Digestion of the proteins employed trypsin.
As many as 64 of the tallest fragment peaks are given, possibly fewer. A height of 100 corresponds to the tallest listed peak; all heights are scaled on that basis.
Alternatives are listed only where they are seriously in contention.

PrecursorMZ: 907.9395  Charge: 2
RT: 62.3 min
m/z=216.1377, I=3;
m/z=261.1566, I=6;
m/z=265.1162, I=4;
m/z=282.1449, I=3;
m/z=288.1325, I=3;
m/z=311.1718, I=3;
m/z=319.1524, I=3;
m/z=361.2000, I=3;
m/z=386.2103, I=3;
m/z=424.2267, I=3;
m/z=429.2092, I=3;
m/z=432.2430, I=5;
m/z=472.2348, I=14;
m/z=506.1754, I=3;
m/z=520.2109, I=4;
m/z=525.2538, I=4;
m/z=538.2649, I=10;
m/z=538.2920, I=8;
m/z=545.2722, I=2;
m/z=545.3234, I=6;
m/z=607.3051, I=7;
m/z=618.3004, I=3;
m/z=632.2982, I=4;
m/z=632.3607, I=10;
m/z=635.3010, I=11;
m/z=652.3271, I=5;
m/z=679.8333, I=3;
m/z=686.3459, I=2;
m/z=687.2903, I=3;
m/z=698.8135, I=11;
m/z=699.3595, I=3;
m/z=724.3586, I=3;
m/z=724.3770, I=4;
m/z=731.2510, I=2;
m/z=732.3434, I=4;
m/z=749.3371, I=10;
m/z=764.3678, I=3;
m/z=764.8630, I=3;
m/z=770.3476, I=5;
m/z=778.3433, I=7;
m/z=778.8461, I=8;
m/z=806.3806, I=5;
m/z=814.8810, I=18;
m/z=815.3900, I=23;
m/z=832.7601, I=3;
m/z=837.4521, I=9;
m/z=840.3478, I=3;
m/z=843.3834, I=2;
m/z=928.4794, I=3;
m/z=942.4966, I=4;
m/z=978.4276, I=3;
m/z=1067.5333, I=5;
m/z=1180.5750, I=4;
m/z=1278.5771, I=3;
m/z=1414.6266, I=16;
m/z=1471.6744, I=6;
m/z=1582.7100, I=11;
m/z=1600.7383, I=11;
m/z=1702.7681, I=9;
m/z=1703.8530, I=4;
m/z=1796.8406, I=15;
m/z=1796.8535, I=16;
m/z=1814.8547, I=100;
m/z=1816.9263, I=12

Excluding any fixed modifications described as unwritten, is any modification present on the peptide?
No, there is none to report.

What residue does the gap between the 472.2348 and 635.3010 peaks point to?
The gap is 163.0662, which matches tyrosine (Y), residue mass 163.0633.

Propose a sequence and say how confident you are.
TIEQYNNDIWHLTPA, 99%

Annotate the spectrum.
b4	472.2348
int QYNN	520.2109
y9-NH3 2+	525.2538
y5	538.2920
a5	607.3051
b5	635.3010
b11-H2O 2+	698.8135
y6	724.3770
b6	749.3371
b12 2+	764.3678
b12 2+ M+1	764.8630
b13-NH3 2+	806.3806
b13 2+	814.8810
b13 2+ M+1	815.3900
y7	837.4521
b8	978.4276
y10	1180.5750
b11	1414.6266
y12	1471.6744
y13-H2O	1582.7100
y13	1600.7383
precursor	1814.8547

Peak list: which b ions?
b4, b5, b6, b8, b11, b12 and b13.

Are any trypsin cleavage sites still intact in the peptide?
There are none.